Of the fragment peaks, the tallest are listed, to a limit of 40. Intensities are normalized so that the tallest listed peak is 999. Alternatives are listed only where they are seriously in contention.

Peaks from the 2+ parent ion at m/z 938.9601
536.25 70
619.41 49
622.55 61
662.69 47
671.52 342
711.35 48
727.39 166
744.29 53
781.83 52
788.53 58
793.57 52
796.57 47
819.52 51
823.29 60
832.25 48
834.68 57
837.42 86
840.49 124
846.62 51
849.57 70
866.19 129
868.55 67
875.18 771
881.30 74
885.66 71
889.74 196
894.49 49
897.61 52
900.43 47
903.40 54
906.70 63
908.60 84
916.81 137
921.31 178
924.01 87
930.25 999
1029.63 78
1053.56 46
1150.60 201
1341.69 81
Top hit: RSPASIDRQNTDTSGSGK
Conf.: 0.90
PTMs: none
Calculated monoisotopic mass: 1875.9035 Da
Mass error: +1.2 ppm
Intensity explained: 41%
Protein: Signal-induced proliferation-associated 1-like protein 1 (SIPA1L1, A0A6J0TD81)
Matched peaks: 536.25 [y6], 671.52 [b12^2], 727.39 [b7], 837.42 [b16^2], 866.19 [b17^2], 930.25 [parent-18^2], 1150.60 [y11], 1341.69 [b12]

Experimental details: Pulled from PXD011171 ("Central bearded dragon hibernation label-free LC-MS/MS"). The sample derives from Pogona vitticeps. Peptides were produced with trypsin as the protease. These spectra were measured on Orbitrap Fusion Lumos. Fragment m/z values are accurate only to about 0.5.